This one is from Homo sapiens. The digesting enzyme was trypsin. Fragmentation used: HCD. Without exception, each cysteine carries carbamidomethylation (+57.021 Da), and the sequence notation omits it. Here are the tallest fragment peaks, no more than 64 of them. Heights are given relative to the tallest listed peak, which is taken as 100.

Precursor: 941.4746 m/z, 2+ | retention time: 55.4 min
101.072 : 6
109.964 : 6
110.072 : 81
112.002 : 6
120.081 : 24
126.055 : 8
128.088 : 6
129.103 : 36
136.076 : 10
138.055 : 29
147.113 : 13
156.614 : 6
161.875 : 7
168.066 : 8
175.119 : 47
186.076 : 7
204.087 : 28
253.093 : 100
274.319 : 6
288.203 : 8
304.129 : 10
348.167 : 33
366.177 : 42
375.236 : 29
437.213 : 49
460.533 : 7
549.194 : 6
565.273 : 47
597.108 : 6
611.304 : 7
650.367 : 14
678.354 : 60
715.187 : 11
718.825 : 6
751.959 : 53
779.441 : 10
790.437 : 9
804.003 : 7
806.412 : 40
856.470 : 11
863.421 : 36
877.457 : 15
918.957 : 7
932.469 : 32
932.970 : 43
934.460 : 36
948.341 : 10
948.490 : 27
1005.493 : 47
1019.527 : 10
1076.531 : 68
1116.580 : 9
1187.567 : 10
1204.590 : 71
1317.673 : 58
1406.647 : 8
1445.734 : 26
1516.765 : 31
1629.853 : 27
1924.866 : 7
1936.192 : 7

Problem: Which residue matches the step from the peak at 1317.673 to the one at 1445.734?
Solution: Measured gap 128.061 versus residue mass 128.059: a match to glutamine (Q).

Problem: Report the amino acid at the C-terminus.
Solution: It is arginine (R).

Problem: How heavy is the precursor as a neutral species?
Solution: (m/z − 1.00728) × 2 = 1880.935 Da.

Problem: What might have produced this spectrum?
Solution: {"HDLAQLQAAASSAQDLSR": "high, 99%"}

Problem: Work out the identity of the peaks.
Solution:
mz,ion
101.072,imm Q
110.072,imm H
175.119,y1
253.093,b2
348.167,b3-H2O
366.177,b3
375.236,y3
437.213,b4
565.273,b5
678.354,b6
806.412,b7
863.421,y8
877.457,b8
932.469,p-H2O++
932.970,p-NH3++
934.460,y9
948.490,b9
1005.493,y10
1019.527,b10
1076.531,y11
1187.567,y12-NH3
1204.590,y12
1317.673,y13
1445.734,y14
1516.765,y15
1629.853,y16

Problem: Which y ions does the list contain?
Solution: y1, y3, y8, y9, y10, y11, y12, y13, y14, y15 and y16.

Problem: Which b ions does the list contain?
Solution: b2, b3, b4, b5, b6, b7, b8, b9 and b10.

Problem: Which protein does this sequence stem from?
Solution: Probable ATP-dependent RNA helicase DHX34 (DHX34, Q14147), residues 777 to 794.